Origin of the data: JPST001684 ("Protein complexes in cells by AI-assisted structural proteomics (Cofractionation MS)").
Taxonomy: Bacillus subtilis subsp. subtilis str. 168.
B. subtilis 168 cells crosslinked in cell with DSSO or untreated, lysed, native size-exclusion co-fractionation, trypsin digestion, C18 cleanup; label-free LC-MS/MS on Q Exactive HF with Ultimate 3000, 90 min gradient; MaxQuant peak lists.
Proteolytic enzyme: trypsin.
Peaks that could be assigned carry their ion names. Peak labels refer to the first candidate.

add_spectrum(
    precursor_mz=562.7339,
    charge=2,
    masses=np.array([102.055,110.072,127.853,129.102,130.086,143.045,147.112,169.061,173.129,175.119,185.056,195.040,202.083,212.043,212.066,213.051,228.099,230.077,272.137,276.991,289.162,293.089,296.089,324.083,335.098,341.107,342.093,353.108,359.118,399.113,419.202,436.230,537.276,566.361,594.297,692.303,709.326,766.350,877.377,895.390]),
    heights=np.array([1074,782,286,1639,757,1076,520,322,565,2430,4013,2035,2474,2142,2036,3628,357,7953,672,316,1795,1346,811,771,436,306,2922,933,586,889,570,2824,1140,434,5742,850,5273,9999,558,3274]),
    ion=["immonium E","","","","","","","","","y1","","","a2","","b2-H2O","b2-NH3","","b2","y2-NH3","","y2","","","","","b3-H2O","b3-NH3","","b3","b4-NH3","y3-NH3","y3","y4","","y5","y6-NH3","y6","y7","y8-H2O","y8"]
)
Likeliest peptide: DNEGN[+0.9840]GTFNR, confident
Molecular formula: C44H65N15O20; Calculated monoisotopic mass: 1123.4530 Da; Explained intensity: 74%; Backbone bonds with an ion: 8 of 9; From protein: Aryl-phospho-beta-D-glucosidase BglH (bglH, P40740); Species: Bacillus subtilis; Residues the ladder does not order: D1-N2